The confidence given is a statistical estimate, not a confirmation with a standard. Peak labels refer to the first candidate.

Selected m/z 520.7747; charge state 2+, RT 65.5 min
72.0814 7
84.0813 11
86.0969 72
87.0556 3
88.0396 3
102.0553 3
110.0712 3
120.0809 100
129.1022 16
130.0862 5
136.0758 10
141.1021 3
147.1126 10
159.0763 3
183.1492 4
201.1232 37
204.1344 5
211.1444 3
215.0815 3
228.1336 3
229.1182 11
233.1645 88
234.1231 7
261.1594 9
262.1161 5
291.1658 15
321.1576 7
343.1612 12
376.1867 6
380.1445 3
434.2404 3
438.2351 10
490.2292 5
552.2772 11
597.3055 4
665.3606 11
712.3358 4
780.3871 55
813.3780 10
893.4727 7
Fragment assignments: 147.1126 is y(1) +K | 204.1344 is y(2) +G | 291.1658 is y(3) +S | 438.2351 is y(4) +F | 552.2772 is y(5) +N | 665.3606 is y(6) +I | 780.3871 is y(7) +D | 893.4727 is y(8) +I | 261.1594 is b(2) +FI | 376.1867 is b(3) +D | 129.1022 is y(1)-H2O | 130.0862 is y(1)-NH3 | 233.1645 is a(2) | 201.1232 is int(ID-CO) | 228.1336 is int(IN) | 229.1182 is int(ID) | 234.1231 is int(NF-CO) | 262.1161 is int(NF) | 343.1612 is int(DIN) | 490.2292 is int(DINF) | 84.0813 is imm. K-NH3 | 86.0969 is imm. L/I | 87.0556 is imm. N | 88.0396 is imm. D | 120.0809 is imm. F
Possible peptides:
1) FIDINFSGK | 99%
PTMs: none
Elemental formula: C49H73N11O14
Mass error: +1.0 ppm
Bond coverage: 8 of 8
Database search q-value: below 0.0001
Residues whose order the peaks leave open: none

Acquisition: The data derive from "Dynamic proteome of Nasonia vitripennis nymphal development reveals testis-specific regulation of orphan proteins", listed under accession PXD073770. The sample comes from Nasonia vitripennis. Cleavage enzyme: trypsin. The instrument used was Q Exactive HF.